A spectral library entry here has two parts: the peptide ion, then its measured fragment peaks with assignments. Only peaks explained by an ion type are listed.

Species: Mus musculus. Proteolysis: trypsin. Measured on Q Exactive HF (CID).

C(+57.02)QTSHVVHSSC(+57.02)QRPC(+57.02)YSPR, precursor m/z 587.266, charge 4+
m=289.0975 h=8 b2;
m=324.1666 h=7 int(SHV);
m=326.1470 h=11 int(TSH);
m=357.1522 h=8 b6++;
m=425.2140 h=10 int(TSHV);
m=522.2728 h=6 y4;
m=596.2297 h=8 b5-H2O;
m=612.2724 h=19 y9++;
m=614.2384 h=21 b5;
m=652.9729 h=8 y16+++;
m=655.7915 h=25 y10++;
m=664.2820 h=10 y5-H2O;
m=699.3070 h=65 y11++;
m=713.3025 h=13 b6;
m=779.3499 h=23 y6;
m=795.3459 h=16 b7-NH3;
m=808.8588 h=7 y13-NH3++;
m=812.3727 h=19 b7;
m=904.3865 h=6 b15-NH3++;
m=1534.6678 h=100 y12;
m=1633.7378 h=70 y13;
m=1732.8079 h=19 y14;
m=1869.8655 h=33 y15;
m=2057.9463 h=71 y17;
m=2168.9739 h=36 y18-NH3;
m=2346.0422 h=43 precursor
Confidence: 0.99

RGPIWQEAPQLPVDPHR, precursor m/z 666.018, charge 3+
m=305.6747 h=7 b5++;
m=339.2018 h=7 int(PQL);
m=361.1943 h=6 b6-NH3++;
m=409.2310 h=49 y3;
m=417.2344 h=11 y7++;
m=424.2682 h=28 b4;
m=469.7457 h=18 b8++;
m=529.7931 h=19 y9++;
m=610.3519 h=15 b5;
m=630.3360 h=7 b11-NH3++;
m=720.3785 h=100 y6;
m=738.4039 h=18 b6;
m=833.4652 h=9 y7;
m=867.4476 h=28 b7;
m=938.4868 h=73 b8;
m=961.5202 h=5 y8;
m=1058.5902 h=7 y9;
m=1163.5973 h=31 b10;
m=1276.6987 h=5 b11
Confidence: 0.99